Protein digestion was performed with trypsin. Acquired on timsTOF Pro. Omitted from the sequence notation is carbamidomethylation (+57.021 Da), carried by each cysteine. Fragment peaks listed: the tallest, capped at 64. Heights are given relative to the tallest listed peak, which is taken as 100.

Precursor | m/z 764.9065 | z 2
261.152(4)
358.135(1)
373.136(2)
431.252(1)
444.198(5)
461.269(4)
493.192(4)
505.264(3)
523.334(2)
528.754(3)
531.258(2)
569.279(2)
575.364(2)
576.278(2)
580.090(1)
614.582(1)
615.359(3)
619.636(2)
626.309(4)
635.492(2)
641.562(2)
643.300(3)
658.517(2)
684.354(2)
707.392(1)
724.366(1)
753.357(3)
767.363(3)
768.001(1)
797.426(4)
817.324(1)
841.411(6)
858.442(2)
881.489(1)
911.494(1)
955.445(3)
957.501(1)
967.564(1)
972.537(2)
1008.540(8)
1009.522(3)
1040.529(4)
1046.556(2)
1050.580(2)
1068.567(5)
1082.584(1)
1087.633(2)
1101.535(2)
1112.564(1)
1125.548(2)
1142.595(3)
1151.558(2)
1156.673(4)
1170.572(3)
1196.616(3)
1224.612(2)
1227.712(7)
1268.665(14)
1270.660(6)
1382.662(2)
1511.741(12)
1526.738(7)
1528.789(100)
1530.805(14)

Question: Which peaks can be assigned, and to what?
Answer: 261.15 y(2) | 373.14 b(4) | 461.27 y(4) | 626.31 b(13)-NH3++ | 707.39 y(14)++ | 753.36 b(8)-NH3 | 841.41 b(9) | 955.45 b(10) | 972.54 y(9) | 1151.56 b(12)-H2O | 1156.67 y(11) | 1227.71 y(12) | 1268.67 b(13) | 1528.79 precursor

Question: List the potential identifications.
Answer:
1) DADAALGRANITVNK (99%)

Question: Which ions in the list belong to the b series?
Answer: b4, b9, b10 and b13.

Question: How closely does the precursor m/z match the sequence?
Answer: The error is -1.4 ppm, given a calculated m/z of 764.9075.

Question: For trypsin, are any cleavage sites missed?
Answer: The number of missed sites is 1: after R8.